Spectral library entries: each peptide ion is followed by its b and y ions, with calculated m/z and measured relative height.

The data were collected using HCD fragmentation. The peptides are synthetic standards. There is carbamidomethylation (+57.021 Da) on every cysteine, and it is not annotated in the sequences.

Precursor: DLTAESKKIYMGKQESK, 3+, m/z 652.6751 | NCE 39
<pre>
147.1128 100 [y1]
229.1183 77 [b2]
234.1448 54 [y2]
330.1660 20 [b3]
363.1874 13 [y3]
491.2460 20 [y4]
619.3409 11 [y5]
676.3624 51 [y6]
807.4029 30 [y7]
813.9296 10 [y14++]
864.4535 9 [y15++]
970.4662 38 [y8]
1083.5503 26 [y9]
1211.6453 14 [y10]
</pre>

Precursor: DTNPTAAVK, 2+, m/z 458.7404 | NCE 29
<pre>
147.1128 7 [y1]
217.0819 19 [b2]
246.1812 4 [y2]
293.6816 16 [y6++]
317.2183 5 [y3]
331.1248 3 [b3]
350.7030 7 [y7++]
388.2554 6 [y4]
489.3031 7 [y5]
586.3559 100 [y6]
671.2995 1 [b7]
700.3988 40 [y7]
801.4465 1 [y8]
</pre>

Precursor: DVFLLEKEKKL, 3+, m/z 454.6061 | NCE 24
<pre>
132.1019 1 [y1]
194.6496 1 [y3++]
215.1026 22 [b2]
259.1708 1 [y4++]
260.1969 2 [y2]
323.2183 1 [y5++]
362.1711 2 [b3]
387.7396 1 [y6++]
388.2918 1 [y3]
444.2816 9 [y7++]
475.2551 1 [b4]
500.8237 14 [y8++]
517.3344 1 [y4]
574.3579 100 [y9++]
588.3392 1 [b5]
615.8583 1 [b10++]
623.8921 1 [y10++]
645.4294 1 [y5]
717.3818 1 [b6]
774.4720 1 [y6]
887.5560 1 [y7]
974.5193 1 [b8]
1000.6401 1 [y8]
</pre>

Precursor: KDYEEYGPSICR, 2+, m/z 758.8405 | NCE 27
<pre>
175.1190 12 [y1]
244.1292 23 [b2]
335.1496 15 [y2]
407.1925 19 [b3]
448.2337 5 [y3]
536.2351 16 [b4]
632.3185 41 [y5]
637.2795 5 [y10++]
665.2777 27 [b5]
689.3399 100 [y6]
828.3410 36 [b6]
852.4033 82 [y7]
885.3625 19 [b7]
981.4459 49 [y8]
1110.4884 34 [y9]
1182.5314 7 [b10]
1273.5518 53 [y10]
1342.5620 8 [b11]
1388.5787 70 [y11]
</pre>

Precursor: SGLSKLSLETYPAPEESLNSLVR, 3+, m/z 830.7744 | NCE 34
<pre>
145.0608 4 [b2]
175.1190 39 [y1]
258.1448 12 [b3]
274.1874 6 [y2]
345.1768 5 [b4]
387.2714 3 [y3]
473.2718 9 [b5]
474.3035 7 [y4]
508.7848 6 [b10++]
572.3038 94 [y10++]
586.3559 16 [b6]
588.3464 18 [y5]
607.8224 5 [y11++]
656.3488 12 [y12++]
673.3879 8 [b7]
701.4304 6 [y6]
737.8804 5 [y13++]
786.4720 20 [b8]
788.4625 38 [y7]
915.5146 13 [b9]
917.5051 46 [y8]
1016.5623 22 [b10]
1046.5476 29 [y9]
1143.6005 100 [y10]
1179.6256 14 [b11]
1214.6376 19 [y11]
1311.6903 53 [y12]
</pre>

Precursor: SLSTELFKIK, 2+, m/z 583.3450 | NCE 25
<pre>
147.1128 15 [y1]
201.1234 54 [b2]
260.1969 9 [y2]
288.1554 11 [b3]
388.2918 8 [y3]
389.2031 1 [b4]
389.2471 2 [y6++]
439.7709 5 [y7++]
453.7502 1 [b8++]
483.2870 84 [y8++]
518.2457 4 [b5]
535.3602 15 [y4]
539.8290 13 [y9++]
631.3297 3 [b6]
648.4443 17 [y5]
777.4869 17 [y6]
778.3981 3 [b7]
878.5346 26 [y7]
906.4931 3 [b8]
965.5666 100 [y8]
1019.5771 12 [b9]
1078.6506 1 [y9]
</pre>

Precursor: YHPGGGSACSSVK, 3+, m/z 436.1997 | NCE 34
<pre>
147.1128 53 [y1]
246.1812 20 [y2]
290.6416 10 [y5++]
301.1295 96 [b2]
333.2133 21 [y3]
364.1616 23 [b8++]
398.1823 9 [b3]
420.2453 64 [y4]
512.2252 15 [b5]
569.2466 24 [b6]
580.2759 100 [y5]
651.3130 36 [y6]
656.2787 36 [b7]
909.4095 9 [y10]
</pre>